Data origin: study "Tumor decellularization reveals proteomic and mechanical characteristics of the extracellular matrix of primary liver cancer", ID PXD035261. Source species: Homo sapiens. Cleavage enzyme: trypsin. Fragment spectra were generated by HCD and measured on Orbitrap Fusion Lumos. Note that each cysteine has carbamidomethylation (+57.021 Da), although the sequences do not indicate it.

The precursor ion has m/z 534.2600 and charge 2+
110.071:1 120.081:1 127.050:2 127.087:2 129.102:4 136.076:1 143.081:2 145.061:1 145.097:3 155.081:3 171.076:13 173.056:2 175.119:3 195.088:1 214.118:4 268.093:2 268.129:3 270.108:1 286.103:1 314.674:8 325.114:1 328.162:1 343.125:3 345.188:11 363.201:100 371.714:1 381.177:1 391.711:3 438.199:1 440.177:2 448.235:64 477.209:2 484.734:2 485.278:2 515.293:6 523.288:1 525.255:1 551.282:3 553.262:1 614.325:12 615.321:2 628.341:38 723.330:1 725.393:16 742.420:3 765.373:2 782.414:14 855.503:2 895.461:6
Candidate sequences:
- GDP[+15.9949]GPP[+15.9949]GIP[+15.9949]GR 0.75
- another sequence or form 0.25
Observed mass: 1066.505 Da
Fragment annotation: {"y1 +R": 175.119, "y3 +P[+15.9949]G": 345.188, "y5 +GI": 515.293, "y6 +P[+15.9949]": 628.341, "y6^2": 314.674, "y7 +P": 725.393, "y7^2": 363.201, "y8 +G": 782.414, "y8^2": 391.711, "y9 +P[+15.9949]": 895.461, "y9^2": 448.235, "b2 +GD": 173.056, "b3 +P[+15.9949]": 286.103, "b4 +G": 343.125, "b5 +P": 440.177, "b8 +P[+15.9949]GI": 723.330, "y3-NH3": 328.162, "b3-H2O": 268.093, "b4-H2O": 325.114, "a2": 145.061, "parent-H2O^2": 525.255, "int GP-CO": 127.087, "int P[+15.9949]G-CO": 143.081, "int GP": 155.081, "int P[+15.9949]G": 171.076, "int P[+15.9949]GP": 268.129, "int P[+15.9949]GPP[+15.9949]": 381.177, "int P[+15.9949]GPP[+15.9949]G": 438.199, "int P[+15.9949]GPP[+15.9949]GI": 551.282}